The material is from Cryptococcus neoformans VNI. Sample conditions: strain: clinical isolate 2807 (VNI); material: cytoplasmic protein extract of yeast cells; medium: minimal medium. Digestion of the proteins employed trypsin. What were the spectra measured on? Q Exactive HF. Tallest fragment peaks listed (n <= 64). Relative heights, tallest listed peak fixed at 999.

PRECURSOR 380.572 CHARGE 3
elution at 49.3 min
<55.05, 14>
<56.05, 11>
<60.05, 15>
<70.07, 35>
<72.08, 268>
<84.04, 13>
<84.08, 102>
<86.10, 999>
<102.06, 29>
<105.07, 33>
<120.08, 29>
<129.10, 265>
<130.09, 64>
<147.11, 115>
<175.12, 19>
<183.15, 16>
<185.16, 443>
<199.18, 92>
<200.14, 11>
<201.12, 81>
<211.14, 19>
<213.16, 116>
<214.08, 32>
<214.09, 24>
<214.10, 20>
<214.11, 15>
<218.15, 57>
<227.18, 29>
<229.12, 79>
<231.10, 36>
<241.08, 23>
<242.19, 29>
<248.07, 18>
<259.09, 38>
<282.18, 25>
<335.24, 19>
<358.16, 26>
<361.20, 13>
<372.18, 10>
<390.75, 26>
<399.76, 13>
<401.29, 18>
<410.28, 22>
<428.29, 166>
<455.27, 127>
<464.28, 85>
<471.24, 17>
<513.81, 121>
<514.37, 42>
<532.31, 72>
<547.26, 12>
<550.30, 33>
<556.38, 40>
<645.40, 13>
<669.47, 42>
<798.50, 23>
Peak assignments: 147.11: y1 +K, 218.15: y2 +A, 428.29: y4 +PL, 556.38: y5 +K, 669.47: y6 +L, 335.24: y6++, 798.50: y7 +E, 399.76: y7++, 464.28: y8++ +E, 513.81: y9++ +V, 213.16: b2 +LV, 471.24: b4 +EE, 129.10: y1-H2O, 130.09: y1-NH3, 200.14: y2-H2O, 201.12: y2-NH3, 410.28: y4-H2O, 390.75: y7-H2O++, 455.27: y8-H2O++, 185.16: a2, 183.15: PL-CO internal, 211.14: PL internal, 229.12: VE internal, 231.10: EE-CO internal, 241.08: EE-H2O internal, 242.19: LK internal, 259.09: EE internal, 282.18: PLA internal, 358.16: VEE internal, 372.18: EEL internal, 70.07: P immonium, 72.08: V immonium, 84.04: E-H2O immonium, 84.08: K-NH3 immonium, 86.10: L/I immonium, 102.06: E immonium
Putative peptide: LVEELKPLAK
Assignment confidence: 0.99
Also possible: none in contention
PTMs: none
Bonds covered: 8 of 9
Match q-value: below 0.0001
Source protein: Protein disulfide-isomerase (CNAG_06240, J9VW50)
Protein positions: 270-279
Species: Cryptococcus neoformans
Residues whose order the peaks leave open: P7-L8